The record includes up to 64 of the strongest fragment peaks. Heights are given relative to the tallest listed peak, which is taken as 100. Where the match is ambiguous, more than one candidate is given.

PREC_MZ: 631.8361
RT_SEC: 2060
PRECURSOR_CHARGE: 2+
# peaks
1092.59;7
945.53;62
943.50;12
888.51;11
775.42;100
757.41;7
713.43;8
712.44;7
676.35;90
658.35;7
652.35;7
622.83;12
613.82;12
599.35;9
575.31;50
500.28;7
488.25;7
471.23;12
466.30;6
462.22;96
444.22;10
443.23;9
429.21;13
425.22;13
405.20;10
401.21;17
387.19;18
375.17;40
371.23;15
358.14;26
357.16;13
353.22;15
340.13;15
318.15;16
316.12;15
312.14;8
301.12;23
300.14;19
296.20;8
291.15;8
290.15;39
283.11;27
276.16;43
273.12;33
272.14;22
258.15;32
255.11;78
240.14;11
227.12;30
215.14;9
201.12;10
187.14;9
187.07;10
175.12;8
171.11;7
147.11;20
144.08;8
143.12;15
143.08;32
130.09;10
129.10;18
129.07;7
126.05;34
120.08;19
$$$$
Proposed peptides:
1. [+42.0106]-QFGIVTIGEEK, moderate, 75%
Annotation: y1 147.11, y2 276.16, y3 405.20, y4 462.22, y5 575.31, y6 676.35, y7 775.42, y8 888.51, y9 945.53, y10 1092.59, b2 318.15, b3 375.17, b4 488.25, y1-H2O 129.10, y1-NH3 130.09, y2-H2O 258.15, y3-H2O 387.19, y6-H2O 658.35, y7-H2O 757.41, b2-NH3 301.12, b3-H2O 357.16, b3-NH3 358.14, b4-NH3 471.23, a1 143.08, a2 290.15, precursor-H2O^2 622.83, internal-GI-CO 143.12, internal-GI 171.11, internal-GE 187.07, internal-TI-CO 187.14, internal-VT 201.12, internal-TI 215.14, internal-GIVT 371.23, F immonium 120.08

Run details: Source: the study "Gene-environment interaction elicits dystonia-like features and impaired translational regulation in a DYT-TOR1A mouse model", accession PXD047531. Sample source (organism): Mus musculus. Conditions of this sample: material: cerebral cortex; treatment: naive (no nerve injury); fraction: 5. The peptides come from proteins digested with trypsin. MS2 spectra: HCD, acquired on Orbitrap Fusion.